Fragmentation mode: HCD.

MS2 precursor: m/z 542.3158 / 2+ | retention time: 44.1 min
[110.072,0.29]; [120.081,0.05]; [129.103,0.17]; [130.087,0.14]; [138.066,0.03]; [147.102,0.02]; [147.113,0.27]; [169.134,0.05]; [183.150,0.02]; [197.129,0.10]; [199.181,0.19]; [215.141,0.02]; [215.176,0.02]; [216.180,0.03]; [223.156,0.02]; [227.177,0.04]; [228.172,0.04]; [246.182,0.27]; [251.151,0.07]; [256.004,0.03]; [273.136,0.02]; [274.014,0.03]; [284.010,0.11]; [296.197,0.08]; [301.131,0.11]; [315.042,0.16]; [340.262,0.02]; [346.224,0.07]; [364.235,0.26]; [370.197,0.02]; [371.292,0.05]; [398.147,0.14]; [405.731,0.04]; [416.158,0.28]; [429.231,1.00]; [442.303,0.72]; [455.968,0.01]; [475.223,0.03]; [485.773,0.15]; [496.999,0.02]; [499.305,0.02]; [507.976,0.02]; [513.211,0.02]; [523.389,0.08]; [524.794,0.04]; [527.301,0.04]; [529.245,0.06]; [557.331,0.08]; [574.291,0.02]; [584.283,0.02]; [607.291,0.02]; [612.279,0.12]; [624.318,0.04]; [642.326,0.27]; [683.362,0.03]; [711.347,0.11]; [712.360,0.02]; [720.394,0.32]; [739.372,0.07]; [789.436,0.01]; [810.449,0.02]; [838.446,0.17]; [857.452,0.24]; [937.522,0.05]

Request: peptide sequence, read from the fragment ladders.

The neutral mass of the precursor (m/z 542.3158, 2+) is 1082.617 Da.

Here is the y series, read from the C-terminus and starting from water plus a proton (19.018):
y1 147.113: +128.095 = K
y2 246.182: +99.069 = V
y4 442.303: +196.121 = a gap (could be P + V, in either order)
y5 557.331: +115.028 = D
y6 720.394: +163.063 = Y
y7 857.452: +137.058 = H
Difference between MH+ and the last y ion: 226.17 = tentatively L/I + L/I

The b series goes from the N-terminus, and its starting value is a proton (1.007):
b2 227.177: +226.170 = tentatively L/I + L/I
b3 364.235: +137.058 = H
b4 527.301: +163.066 = Y
b5 642.326: +115.025 = D
b6 739.372: +97.046 = P
b7 838.446: +99.074 = V
b8 937.522: +99.076 = V
From the last b ion to the whole peptide (MH+ - H2O): 128.09 = K

These steps get as far as [gap 226.170]HYDPVVK, leaving the gaps open.

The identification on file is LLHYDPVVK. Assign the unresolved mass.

226.170 = LL (calculated 226.168)
The whole peptide comes to 1082.612 Da, against 1082.617 measured.

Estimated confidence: confident
Matched peaks:
* 110.07 = imm(H)
* 129.10 = y(1)-H2O
* 130.09 = y(1)-NH3
* 147.11 = y(1)
* 169.13 = int PV-CO
* 197.13 = int PV
* 199.18 = a(2)
* 223.16 = int LH-CO
* 227.18 = b(2)
* 228.17 = y(2)-H2O
* 246.18 = y(2)
* 251.15 = int LH
* 273.14 = int HY-CO
* 296.20 = int PVV
* 301.13 = int HY
* 346.22 = b(3)-H2O
* 364.24 = b(3)
* 370.20 = b(6)(2+)
* 416.16 = int HYD
* 429.23 = y(7)(2+)
* 442.30 = y(4)
* 475.22 = int YDPV
* 485.77 = y(8)(2+)
* 499.31 = a(4)
* 513.21 = int HYDP
* 527.30 = b(4)
* 529.25 = int LHYD
* 557.33 = y(5)
* 624.32 = b(5)-H2O
* 642.33 = b(5)
* 720.39 = y(6)
* 739.37 = b(6)
* 810.45 = a(7)
* 838.45 = b(7)
* 857.45 = y(7)
* 937.52 = b(8)